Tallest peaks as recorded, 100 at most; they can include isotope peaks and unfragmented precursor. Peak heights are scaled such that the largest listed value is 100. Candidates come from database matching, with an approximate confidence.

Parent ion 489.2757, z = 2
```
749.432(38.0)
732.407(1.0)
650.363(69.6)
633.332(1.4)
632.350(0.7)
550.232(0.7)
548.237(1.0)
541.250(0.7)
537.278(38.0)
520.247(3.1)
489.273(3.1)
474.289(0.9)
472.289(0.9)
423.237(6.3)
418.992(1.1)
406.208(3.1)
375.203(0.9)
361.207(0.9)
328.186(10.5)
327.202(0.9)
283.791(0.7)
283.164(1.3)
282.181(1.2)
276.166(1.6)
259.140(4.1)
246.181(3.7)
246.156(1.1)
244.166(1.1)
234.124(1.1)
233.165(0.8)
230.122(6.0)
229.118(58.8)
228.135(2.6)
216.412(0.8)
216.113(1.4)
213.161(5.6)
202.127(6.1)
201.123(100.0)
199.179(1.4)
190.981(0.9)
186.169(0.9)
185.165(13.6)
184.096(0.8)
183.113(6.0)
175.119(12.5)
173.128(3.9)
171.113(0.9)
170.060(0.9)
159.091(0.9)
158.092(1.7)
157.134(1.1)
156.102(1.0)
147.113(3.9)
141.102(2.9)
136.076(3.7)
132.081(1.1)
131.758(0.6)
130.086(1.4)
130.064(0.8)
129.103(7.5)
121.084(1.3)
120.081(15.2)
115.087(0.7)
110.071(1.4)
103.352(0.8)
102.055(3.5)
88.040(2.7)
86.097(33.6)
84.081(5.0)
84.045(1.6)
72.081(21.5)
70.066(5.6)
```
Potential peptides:
- DLVINFTR [very strong, 99%]
PTMs: none
Calculated monoisotopic mass: 976.5342 Da
Error: +2.7 ppm
Bond coverage: 6 of 7
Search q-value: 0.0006
Protein: Nuclear movement protein nudC (BJF96_g841, A0A2J8EES7)
Observed mass: 976.537 Da
Order taken from the database: D1-L2
Peak annotations: y_1+ +R (175.119) | y_2+ +T (276.166) | y_3+ +F (423.237) | y_4+ +N (537.278) | y_5+ +I (650.363) | y_6+ +V (749.432) | b_2+ +DL (229.118) | b_3+ +V (328.186) | y_1-NH3+ (158.092) | y_2-NH3+ (259.140) | y_3-NH3+ (406.208) | y_4-NH3+ (520.247) | y_5-H2O+ (632.350) | y_5-NH3+ (633.332) | y_6-NH3+ (732.407) | a_1+ (88.040) | a_2+ (201.123) | precursor++ (489.273) | int LV-CO (185.165) | int LV (213.161) | int IN (228.135) | int VIN (327.202) | int INF (375.203) | imm V (72.081) | imm L/I (86.097) | imm F (120.081) | imm F isotope (121.084) | int LV-CO isotope (186.169) | a_2+ isotope (202.127) | b_2+ isotope (230.122)

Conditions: The specimen is from Verticillium dahliae JR2. Mycelia grown 2 days in simulated xylem medium in light; GFP-trap pull-down; chloroform-methanol extraction; trypsin digestion with RapiGest; StageTip cleanup; LC-MS/MS on Q Exactive HF (HCD); MaxQuant/Perseus label-free analysis. Sample conditions: strain: JR2; material: mycelium; medium: simulated xylem medium; time: 2 days; extract: GFP pull-down eluate. The protease here was trypsin. The spectra were recorded on Q Exactive HF. Processing: isotope clusters collapsed and converted to charge 1; other peaks left as measured.